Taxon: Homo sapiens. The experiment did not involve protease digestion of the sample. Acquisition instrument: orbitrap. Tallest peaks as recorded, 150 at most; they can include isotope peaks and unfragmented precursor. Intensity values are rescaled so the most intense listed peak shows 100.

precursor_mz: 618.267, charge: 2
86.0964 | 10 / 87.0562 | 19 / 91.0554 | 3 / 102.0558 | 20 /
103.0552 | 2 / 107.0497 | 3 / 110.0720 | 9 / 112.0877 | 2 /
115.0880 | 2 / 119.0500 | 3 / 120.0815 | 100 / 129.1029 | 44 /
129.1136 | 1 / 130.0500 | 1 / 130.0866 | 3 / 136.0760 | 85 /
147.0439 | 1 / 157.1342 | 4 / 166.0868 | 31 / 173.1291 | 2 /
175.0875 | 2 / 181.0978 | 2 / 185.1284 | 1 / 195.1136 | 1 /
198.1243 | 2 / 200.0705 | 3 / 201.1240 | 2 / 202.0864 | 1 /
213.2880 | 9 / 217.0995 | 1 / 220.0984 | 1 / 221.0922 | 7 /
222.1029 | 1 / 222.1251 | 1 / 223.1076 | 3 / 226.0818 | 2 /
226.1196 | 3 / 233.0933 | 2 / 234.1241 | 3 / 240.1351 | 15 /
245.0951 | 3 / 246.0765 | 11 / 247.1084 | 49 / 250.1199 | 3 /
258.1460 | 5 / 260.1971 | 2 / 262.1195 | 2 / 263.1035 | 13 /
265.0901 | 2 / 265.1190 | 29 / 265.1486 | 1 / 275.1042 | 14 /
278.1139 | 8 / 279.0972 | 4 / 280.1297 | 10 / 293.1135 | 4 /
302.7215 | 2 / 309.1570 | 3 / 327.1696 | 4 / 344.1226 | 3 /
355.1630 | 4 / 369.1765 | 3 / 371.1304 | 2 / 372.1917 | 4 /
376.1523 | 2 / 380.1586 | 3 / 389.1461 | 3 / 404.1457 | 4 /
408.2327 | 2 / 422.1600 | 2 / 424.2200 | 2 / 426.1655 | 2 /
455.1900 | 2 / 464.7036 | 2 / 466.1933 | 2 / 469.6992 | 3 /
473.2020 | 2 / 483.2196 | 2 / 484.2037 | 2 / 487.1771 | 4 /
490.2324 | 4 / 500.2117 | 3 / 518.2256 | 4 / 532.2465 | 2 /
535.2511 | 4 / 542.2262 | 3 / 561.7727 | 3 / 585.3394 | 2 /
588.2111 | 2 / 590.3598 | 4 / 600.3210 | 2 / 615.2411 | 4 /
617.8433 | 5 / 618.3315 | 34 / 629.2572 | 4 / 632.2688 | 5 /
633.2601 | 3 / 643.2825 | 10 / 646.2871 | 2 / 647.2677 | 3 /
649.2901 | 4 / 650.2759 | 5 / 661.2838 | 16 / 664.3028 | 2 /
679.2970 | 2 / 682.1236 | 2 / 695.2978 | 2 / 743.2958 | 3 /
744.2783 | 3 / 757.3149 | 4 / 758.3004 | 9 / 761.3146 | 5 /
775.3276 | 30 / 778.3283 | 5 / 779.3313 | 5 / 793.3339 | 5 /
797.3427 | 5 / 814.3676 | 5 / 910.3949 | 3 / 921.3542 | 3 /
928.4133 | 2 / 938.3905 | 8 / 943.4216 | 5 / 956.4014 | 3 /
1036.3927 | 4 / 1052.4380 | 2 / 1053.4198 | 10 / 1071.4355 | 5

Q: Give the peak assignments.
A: 166.0868 y1 +F | 280.1297 y2 +N | 814.3676 y6 | 943.4216 y7 +E | 293.1135 b2 +EY | 422.1600 b3 +E | 679.2970 b5 +KE | 793.3339 b6 +N | 956.4014 b7 +Y | 262.1195 y2-H2O | 263.1035 y2-NH3 | 426.1655 y3-NH3 | 797.3427 y6-NH3 | 275.1042 b2-H2O | 404.1457 b3-H2O | 532.2465 b4-H2O | 661.2838 b5-H2O | 775.3276 b6-H2O | 938.3905 b7-H2O | 469.6992 b7-H2O 2+ | 1052.4380 b8-H2O | 1053.4198 b8-NH3 | 102.0558 a1 | 265.1190 a2 | 240.1351 int. EK-H2O | 250.1199 int. NY-CO | 258.1460 int. EK | 278.1139 int. NY | 372.1917 int. KEN | 535.2511 int. KENY | 87.0562 N immonium | 120.0815 F immonium | 136.0760 Y immonium

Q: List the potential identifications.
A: EYEKENYNF
Reliability: 99%

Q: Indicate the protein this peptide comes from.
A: Regulator of G-protein signaling 9 (RGS9, O75916), residues 138 to 146.

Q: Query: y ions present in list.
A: y1, y2, y6 and y7.

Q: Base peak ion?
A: What appears at m/z 120.0815 is F immonium, namely the immonium ion of phenylalanine.

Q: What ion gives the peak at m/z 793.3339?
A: Peak m/z 793.3339 -> b6: the first 6 residues (EYEKEN), charge 1+.